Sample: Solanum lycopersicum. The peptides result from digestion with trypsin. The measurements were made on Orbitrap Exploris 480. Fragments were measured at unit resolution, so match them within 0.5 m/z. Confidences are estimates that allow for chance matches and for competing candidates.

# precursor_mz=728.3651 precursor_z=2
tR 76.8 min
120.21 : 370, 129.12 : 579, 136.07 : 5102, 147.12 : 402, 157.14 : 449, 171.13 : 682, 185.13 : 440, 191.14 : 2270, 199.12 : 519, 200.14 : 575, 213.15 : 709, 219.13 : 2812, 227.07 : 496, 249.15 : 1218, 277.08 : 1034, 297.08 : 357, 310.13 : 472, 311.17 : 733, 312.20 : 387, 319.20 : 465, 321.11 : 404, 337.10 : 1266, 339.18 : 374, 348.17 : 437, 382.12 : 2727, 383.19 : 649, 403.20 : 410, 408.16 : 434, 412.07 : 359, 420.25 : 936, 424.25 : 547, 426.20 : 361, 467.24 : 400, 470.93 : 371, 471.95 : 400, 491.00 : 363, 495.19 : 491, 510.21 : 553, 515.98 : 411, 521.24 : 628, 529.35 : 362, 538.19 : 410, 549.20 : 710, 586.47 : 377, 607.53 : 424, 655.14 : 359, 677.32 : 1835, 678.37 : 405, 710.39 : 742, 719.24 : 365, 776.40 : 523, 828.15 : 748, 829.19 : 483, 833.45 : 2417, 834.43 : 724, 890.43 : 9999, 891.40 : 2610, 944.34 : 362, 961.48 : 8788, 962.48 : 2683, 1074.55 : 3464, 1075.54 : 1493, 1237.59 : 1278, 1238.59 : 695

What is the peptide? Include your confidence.
* AFYLAGGVQETSGR [99%]

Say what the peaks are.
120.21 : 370 [imm(F)], 129.12 : 579 [unknown], 136.07 : 5102 [imm(Y)], 147.12 : 402 [unknown], 157.14 : 449 [y1-H2O], 171.13 : 682 [unknown], 185.13 : 440 [unknown], 191.14 : 2270 [a2], 199.12 : 519 [unknown], 200.14 : 575 [unknown], 213.15 : 709 [unknown], 219.13 : 2812 [b2], 227.07 : 496 [unknown], 249.15 : 1218 [unknown], 277.08 : 1034 [unknown], 297.08 : 357 [unknown], 310.13 : 472 [unknown], 311.17 : 733 [unknown], 312.20 : 387 [unknown], 319.20 : 465 [y3], 321.11 : 404 [unknown], 337.10 : 1266 [unknown], 339.18 : 374 [unknown], 348.17 : 437 [unknown], 382.12 : 2727 [b3], 383.19 : 649 [b3 isotope], 403.20 : 410 [y4-NH3], 408.16 : 434 [unknown], 412.07 : 359 [unknown], 420.25 : 936 [y4], 424.25 : 547 [unknown], 426.20 : 361 [unknown], 467.24 : 400 [a4], 470.93 : 371 [unknown], 471.95 : 400 [unknown], 491.00 : 363 [unknown], 495.19 : 491 [b4], 510.21 : 553 [unknown], 515.98 : 411 [unknown], 521.24 : 628 [unknown], 529.35 : 362 [unknown], 538.19 : 410 [unknown], 549.20 : 710 [y5], 586.47 : 377 [unknown], 607.53 : 424 [unknown], 655.14 : 359 [unknown], 677.32 : 1835 [y6], 678.37 : 405 [y6 isotope], 710.39 : 742 [unknown], 719.24 : 365 [unknown], 776.40 : 523 [y7], 828.15 : 748 [unknown], 829.19 : 483 [unknown], 833.45 : 2417 [y8], 834.43 : 724 [y8 isotope], 890.43 : 9999 [y9], 891.40 : 2610 [y9 isotope], 944.34 : 362 [unknown], 961.48 : 8788 [y10], 962.48 : 2683 [y10 isotope], 1074.55 : 3464 [y11], 1075.54 : 1493 [y11 isotope], 1237.59 : 1278 [y12], 1238.59 : 695 [y12 isotope]

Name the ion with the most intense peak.
The ion observed at m/z 890.43 is y9. It represents the last 9 residues (GGVQETSGR), charge 1+.

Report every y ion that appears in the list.
y3, y4, y5, y6, y7, y8, y9, y10, y11 and y12.

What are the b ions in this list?
b2, b3 and b4.